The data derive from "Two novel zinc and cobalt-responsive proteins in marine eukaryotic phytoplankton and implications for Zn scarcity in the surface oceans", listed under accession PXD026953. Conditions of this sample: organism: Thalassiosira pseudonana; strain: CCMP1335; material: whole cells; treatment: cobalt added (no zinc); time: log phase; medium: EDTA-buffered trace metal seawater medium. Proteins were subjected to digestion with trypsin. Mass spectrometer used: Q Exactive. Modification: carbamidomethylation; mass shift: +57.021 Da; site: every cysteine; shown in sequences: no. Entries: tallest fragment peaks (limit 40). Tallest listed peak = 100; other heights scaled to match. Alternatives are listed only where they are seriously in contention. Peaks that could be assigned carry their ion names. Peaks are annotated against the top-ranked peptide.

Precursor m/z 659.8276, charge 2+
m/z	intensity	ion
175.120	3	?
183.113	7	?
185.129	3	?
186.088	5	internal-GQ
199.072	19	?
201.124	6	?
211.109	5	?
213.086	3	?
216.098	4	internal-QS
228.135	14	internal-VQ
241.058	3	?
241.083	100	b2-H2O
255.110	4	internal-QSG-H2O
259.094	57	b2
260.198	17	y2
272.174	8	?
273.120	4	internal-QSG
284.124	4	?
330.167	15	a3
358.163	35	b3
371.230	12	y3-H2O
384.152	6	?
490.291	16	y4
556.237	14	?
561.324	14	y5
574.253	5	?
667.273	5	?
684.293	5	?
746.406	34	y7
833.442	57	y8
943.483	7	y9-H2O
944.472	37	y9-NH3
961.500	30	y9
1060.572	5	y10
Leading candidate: [Acetyl]-SEVQSGQATEIK
P(correct): 99%
Modified residues: acetylation on the N-terminus; Elemental formula: C54H91N15O23; Calculated monoisotopic mass: 1317.6412 Da; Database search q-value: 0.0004; Source protein: Nitrate/nitrite transporter (NRT1, B8BXN3); Location: 2-13; Measured neutral mass: 1317.641 Da